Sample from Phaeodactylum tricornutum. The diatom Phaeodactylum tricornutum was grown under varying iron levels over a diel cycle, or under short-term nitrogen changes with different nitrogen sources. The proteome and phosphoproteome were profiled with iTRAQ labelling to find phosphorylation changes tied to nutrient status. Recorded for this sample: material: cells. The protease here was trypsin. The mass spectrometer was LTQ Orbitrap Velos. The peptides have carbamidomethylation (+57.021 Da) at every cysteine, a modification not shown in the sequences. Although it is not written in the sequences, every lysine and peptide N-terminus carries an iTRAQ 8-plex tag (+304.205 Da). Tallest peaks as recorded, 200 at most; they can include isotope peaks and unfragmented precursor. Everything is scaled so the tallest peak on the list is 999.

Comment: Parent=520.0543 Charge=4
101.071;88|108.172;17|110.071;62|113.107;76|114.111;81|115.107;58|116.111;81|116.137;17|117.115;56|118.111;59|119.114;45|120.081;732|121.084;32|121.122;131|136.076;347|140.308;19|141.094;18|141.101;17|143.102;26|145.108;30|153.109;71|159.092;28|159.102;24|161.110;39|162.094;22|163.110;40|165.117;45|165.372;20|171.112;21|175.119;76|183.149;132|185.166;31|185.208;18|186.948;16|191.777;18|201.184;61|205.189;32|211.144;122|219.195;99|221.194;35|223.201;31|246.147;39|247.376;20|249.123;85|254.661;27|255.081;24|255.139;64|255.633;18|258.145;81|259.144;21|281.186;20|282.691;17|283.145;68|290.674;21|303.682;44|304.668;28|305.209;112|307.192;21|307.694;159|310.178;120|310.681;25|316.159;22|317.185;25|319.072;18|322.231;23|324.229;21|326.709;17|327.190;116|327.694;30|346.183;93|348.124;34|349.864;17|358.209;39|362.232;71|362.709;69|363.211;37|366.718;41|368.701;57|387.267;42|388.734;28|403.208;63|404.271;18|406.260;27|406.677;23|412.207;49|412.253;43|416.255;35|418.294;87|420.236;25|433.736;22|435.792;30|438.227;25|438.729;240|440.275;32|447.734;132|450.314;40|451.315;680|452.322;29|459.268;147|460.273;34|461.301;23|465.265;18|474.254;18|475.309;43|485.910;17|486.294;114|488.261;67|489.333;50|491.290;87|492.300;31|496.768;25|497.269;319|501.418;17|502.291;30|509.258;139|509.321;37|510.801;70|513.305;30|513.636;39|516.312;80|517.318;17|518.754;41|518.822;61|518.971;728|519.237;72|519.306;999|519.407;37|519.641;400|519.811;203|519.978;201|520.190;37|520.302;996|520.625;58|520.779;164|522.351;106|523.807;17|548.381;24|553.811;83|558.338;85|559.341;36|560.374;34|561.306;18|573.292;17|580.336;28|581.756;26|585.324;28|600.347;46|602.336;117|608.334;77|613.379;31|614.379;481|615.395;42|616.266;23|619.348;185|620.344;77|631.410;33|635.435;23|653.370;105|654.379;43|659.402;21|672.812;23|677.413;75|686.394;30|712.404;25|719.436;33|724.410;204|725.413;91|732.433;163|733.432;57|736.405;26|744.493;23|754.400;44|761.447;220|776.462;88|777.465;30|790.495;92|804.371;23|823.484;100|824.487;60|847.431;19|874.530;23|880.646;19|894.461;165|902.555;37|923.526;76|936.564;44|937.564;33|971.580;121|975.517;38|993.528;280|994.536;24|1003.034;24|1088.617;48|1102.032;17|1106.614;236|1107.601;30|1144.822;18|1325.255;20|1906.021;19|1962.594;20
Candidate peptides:
1. GM(+15.99)VQSAVLPLFYK, 0.99
PTMs: oxidation on M2 | Formula: C83[13C]14H157N21[15N]2O24S | Theoretical neutral mass: 2076.1903 Da | Share of listed intensity explained: 25% | From protein: glutamate synthase (ferredoxin) (PHATRDRAFT_56605, B7FPU3) | Residues: 277-289
Marked peaks: y1+ = 451.315, y2+ = 614.379, Y immonium = 136.076, b7+ = 993.528, b8+ = 1106.614, y3+ = 761.447, b6+ = 894.461, y2++ = 307.694, reporter ion = 121.122, y5+ = 971.580, y5++ = 486.294, whole tag = 305.209, Q immonium = 101.071, reporter ion = 116.111, reporter ion = 114.111, internal SAV = 258.145, b3+ = 608.334, reporter ion = 113.107, b1+ = 362.232, reporter ion = 118.111, reporter ion = 115.107, reporter ion = 117.115, reporter ion = 119.114, internal PLF = 358.209, b7-H2O+ = 975.517, y1+ isotope = 452.322, a3+ = 580.336, b7+ isotope = 994.536, y4+ = 874.530, internal LPL = 324.229